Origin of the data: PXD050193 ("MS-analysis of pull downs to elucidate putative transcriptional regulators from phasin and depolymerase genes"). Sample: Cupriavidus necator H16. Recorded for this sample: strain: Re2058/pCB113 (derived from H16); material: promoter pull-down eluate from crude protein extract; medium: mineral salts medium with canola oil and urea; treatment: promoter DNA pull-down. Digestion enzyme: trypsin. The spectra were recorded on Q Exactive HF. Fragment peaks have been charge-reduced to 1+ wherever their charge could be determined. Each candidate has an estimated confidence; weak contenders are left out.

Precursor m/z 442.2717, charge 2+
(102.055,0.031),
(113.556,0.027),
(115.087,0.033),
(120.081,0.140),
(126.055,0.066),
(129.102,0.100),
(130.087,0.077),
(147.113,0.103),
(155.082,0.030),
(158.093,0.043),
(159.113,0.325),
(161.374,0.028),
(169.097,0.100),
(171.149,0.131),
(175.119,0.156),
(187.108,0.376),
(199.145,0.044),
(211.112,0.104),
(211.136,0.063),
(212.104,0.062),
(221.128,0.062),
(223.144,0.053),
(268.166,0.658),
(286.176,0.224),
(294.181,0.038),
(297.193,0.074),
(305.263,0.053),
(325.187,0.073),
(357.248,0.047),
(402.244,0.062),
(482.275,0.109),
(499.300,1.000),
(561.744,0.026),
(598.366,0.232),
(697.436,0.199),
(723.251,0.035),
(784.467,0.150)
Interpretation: VSVVPGGIR
Estimated confidence: 99%
Elemental formula: C39H70N12O11
Monoisotopic mass: 882.5287 Da
Explained intensity: 77%
Cleavages seen: 6 of 8
Taxon: Cupriavidus necator
Neutral mass: 882.529 Da
Assignments: [(175.12, "y1"), (402.24, "y4"), (499.30, "y5"), (598.37, "y6"), (697.44, "y7"), (784.47, "y8"), (187.11, "b2"), (286.18, "b3"), (158.09, "y1-NH3"), (482.28, "y5-NH3"), (169.10, "b2-H2O"), (268.17, "b3-H2O"), (159.11, "a2"), (155.08, "int(PG)"), (171.15, "int(VV-CO)"), (199.15, "int(VV)"), (212.10, "int(PGG)"), (325.19, "int(PGGI)")]